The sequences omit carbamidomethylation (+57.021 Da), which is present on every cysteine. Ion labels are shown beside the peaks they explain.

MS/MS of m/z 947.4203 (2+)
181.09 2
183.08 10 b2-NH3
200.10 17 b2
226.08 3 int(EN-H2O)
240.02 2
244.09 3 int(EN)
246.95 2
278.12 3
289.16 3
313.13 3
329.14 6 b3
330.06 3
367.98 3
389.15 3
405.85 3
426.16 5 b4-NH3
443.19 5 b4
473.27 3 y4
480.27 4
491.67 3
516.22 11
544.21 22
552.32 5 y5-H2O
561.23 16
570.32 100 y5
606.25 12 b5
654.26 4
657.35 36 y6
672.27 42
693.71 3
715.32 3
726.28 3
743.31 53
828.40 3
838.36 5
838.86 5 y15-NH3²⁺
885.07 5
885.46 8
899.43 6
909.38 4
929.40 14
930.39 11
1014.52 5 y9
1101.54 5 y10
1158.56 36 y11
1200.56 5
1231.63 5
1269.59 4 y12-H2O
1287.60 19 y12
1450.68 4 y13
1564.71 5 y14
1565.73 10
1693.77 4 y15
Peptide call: AQENYEGSEEVSPPQTK at M+1 - 90%
Elemental formula: C79H121N21O33; Share of listed intensity explained: 52%; From protein: Ubiquitin carboxyl-terminal hydrolase 9X (USP9X, Q93008); Position in protein: 2536-2552; Species: Homo sapiens; Order not fixed by the main ion series: A1-Q2, E9-V11, P14-K17

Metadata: The material is from Homo sapiens. Proteolytic enzyme: trypsin. Fragmentation type: HCD.